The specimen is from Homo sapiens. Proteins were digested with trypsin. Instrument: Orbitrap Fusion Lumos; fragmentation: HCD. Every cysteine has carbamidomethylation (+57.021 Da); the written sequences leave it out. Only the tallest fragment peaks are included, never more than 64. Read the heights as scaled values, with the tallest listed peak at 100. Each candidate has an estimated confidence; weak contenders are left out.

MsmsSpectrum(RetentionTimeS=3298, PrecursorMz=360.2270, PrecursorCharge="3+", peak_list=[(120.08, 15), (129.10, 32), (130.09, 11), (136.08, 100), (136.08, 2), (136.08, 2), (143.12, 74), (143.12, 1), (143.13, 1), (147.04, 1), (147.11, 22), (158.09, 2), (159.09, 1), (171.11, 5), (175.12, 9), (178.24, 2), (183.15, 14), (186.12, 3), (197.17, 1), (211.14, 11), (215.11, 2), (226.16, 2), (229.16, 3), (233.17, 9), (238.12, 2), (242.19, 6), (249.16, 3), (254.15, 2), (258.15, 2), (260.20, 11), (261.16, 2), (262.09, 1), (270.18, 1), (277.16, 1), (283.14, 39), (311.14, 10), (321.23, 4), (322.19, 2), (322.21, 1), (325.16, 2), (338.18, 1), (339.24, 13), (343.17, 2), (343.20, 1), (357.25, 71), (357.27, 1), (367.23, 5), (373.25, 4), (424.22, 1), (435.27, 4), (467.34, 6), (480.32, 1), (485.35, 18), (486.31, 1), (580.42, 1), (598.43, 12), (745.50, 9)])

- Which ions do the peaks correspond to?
  y1	147.11
y2	260.20
y3	357.25
y4	485.35
y5	598.43
y6	745.50
y6++	373.25
b2	171.11
y1-H2O	129.10
y1-NH3	130.09
y2-H2O	242.19
y3-H2O	339.24
y4-H2O	467.34
a2	143.12
int PL-CO	183.15
int PL	211.14
int KP	226.16
int FI-CO	233.17
int LY-CO	249.16
int FI	261.16
int LY	277.16
int YF-CO	283.14
int YF	311.14
int LYF	424.22
int FIKP	486.31
F immonium	120.08
Y immonium	136.08

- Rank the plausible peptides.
  GLYFIKPLK, almost certain, 99%

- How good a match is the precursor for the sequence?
  We calculate m/z 360.2268, so the error is +0.5 ppm.